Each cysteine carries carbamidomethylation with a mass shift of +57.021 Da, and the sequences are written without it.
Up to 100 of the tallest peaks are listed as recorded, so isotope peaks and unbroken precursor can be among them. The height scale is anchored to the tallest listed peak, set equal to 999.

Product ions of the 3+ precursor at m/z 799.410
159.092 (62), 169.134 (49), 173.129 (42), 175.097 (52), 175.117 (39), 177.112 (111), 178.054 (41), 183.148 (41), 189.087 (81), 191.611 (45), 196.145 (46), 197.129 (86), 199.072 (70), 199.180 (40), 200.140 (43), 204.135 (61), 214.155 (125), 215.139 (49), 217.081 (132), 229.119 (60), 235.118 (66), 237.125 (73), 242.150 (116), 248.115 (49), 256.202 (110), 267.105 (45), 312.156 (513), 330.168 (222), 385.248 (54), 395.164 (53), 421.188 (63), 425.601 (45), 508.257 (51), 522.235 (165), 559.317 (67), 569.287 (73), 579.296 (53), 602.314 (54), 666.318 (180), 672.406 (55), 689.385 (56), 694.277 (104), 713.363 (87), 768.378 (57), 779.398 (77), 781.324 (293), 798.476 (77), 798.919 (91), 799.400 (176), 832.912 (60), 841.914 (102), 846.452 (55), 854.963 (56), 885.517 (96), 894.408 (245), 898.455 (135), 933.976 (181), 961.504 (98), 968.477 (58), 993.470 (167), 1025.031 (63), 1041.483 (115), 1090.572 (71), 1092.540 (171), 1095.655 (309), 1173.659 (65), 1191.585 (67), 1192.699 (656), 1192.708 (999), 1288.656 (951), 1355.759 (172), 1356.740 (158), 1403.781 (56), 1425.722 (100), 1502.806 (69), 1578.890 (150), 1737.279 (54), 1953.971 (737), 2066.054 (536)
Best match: DTILSAIEQHPVVVISGDTGCGK
Conf.: confident, 99%
Intensity explained: 47%
Bonds covered: 16 of 22
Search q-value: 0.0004
Assignments: 204.14: y(2) | 421.19: y(4) | 522.24: y(5) | 694.28: y(7) | 781.32: y(8) | 894.41: y(9) | 993.47: y(10) | 1092.54: y(11) | 1288.66: y(13) | 1425.72: y(14) | 713.36: y(14) 2+ | 841.91: y(16) 2+ | 898.46: y(17) 2+ | 933.98: y(18) 2+ | 1953.97: y(19) | 1090.57: y(21) 2+ | 217.08: b(2) | 330.17: b(3) | 1502.81: b(14) | 768.38: y(15)-H2O 2+ | 832.91: y(16)-H2O 2+ | 968.48: y(19)-H2O 2+ | 1025.03: y(20)-H2O 2+ | 199.07: b(2)-H2O | 312.16: b(3)-H2O | 189.09: a(2) | 169.13: int(PV-CO) | 197.13: int(PV) | 215.14: int(TI) | 235.12: int(HP) | 385.25: int(ILSA)

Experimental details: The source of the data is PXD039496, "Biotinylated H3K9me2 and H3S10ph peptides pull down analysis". Source organism: Mus musculus. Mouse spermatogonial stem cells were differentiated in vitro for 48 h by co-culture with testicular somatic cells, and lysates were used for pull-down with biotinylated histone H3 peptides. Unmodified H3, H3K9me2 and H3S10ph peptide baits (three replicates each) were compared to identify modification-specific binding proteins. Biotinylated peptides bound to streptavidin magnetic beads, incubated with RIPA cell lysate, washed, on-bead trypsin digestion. Experimental condition: strain: EGFP-SSC cell line; material: spermatogonial stem cell lysate; time: 48 h differentiation co-culture; extract: biotin-streptavidin peptide pull-down, on-bead digest. The peptides result from digestion with trypsin. Instrument: Orbitrap Fusion Lumos. Peaks come from MaxQuant's processed lists, in which most multiply charged fragments are given as 1+.